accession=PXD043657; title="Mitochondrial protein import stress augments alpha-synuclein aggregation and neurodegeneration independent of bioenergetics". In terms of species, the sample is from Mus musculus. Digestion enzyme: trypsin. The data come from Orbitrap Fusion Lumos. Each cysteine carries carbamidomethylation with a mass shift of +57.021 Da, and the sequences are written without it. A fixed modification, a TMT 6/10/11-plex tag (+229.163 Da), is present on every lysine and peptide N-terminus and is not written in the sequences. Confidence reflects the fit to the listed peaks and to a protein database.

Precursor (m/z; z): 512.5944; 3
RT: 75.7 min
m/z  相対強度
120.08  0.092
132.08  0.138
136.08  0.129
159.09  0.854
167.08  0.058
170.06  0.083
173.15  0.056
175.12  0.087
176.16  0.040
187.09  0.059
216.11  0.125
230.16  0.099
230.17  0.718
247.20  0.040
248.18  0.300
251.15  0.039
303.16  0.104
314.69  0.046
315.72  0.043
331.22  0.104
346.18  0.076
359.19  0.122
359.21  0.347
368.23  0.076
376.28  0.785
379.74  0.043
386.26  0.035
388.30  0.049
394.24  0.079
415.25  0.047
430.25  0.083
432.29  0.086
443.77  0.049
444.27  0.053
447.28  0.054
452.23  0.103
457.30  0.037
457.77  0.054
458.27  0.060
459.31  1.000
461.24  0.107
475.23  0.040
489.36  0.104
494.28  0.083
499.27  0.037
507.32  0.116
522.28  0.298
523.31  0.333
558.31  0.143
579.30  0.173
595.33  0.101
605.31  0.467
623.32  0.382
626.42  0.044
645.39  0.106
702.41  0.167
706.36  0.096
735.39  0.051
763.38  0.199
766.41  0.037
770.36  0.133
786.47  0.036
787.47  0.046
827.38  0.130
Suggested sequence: EYTM[Oxidation]GWM[Oxidation]K (confident, 99%)
Modifications: oxidation on M4 and oxidation on M7
Elemental formula: C63[13C]8H108N12[15N]2O19S2
Calculated monoisotopic mass: 1534.7566 Da
Precursor mass error: +3.1 ppm
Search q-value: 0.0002
Protein's organism: Mus musculus
Ions assigned: 459.31 y2-CH4SO+ | 159.09 imm. W | 376.28 y1+ | 230.17 tag ion | 605.31 b3-H2O+ | 623.32 b3+ | 359.21 b1+ | 523.31 y2+ | 522.28 b2+ | 763.38 b5-CH4SO+ | 702.41 y4-CH4SO+ | 770.36 b4+ | 827.38 b5+ | 136.08 imm. Y | 645.39 y3-CH4SO+ | 331.22 a1+ | 595.33 a3+ | 706.36 b4-CH4SO+ | 494.28 a2+ | 766.41 y4+